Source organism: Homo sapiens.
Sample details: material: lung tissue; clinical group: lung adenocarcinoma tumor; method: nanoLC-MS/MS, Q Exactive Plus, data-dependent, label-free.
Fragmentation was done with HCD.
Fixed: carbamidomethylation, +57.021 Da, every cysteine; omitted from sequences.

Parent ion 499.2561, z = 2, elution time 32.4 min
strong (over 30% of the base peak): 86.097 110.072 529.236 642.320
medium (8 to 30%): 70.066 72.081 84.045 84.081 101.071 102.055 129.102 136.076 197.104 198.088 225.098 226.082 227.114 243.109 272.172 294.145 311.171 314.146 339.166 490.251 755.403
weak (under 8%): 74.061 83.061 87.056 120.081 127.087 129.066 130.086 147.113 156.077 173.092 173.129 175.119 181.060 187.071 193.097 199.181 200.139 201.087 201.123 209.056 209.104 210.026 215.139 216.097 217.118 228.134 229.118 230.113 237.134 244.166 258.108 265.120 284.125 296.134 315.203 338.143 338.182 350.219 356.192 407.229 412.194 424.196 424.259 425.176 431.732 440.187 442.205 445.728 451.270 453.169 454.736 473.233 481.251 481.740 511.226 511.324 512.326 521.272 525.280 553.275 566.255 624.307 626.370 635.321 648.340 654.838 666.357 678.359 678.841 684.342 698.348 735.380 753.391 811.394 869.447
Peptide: QNLLSQSHA
ID confidence: high, 99%
Could also be: none in contention
Mods: none | Elemental formula: C41H68N14O15 | Theoretical neutral mass: 996.4989 Da | Error: -1.2 ppm | Observed mass: 996.498 Da | Order not fixed by the main ion series: none
Fragment matches:
* 227.114 = y2
* 314.146 = y3
* 442.205 = y4
* 529.236 = y5
* 265.120 = y5^2
* 642.320 = y6
* 755.403 = y7
* 869.447 = y8
* 243.109 = b2
* 356.192 = b3
* 454.736 = b8^2
* 209.104 = y2-H2O
* 296.134 = y3-H2O
* 424.196 = y4-H2O
* 425.176 = y4-NH3
* 511.226 = y5-H2O
* 624.307 = y6-H2O
* 225.098 = b2-H2O
* 226.082 = b2-NH3
* 338.182 = b3-H2O
* 339.166 = b3-NH3
* 451.270 = b4-H2O
* 666.357 = b6-H2O
* 753.391 = b7-H2O
* 445.728 = b8-H2O^2
* 101.071 = a1
* 490.251 = parent-H2O^2
* 173.129 = int LS-CO
* 198.088 = int SQ-H2O
* 200.139 = int NL-CO
* 201.123 = int LS
* 216.097 = int SQ
* 228.134 = int NL
* 440.187 = int SQSH
* 84.045 = Q-NH3 immonium
* 86.097 = L/I immonium
* 87.056 = N immonium
* 110.072 = H immonium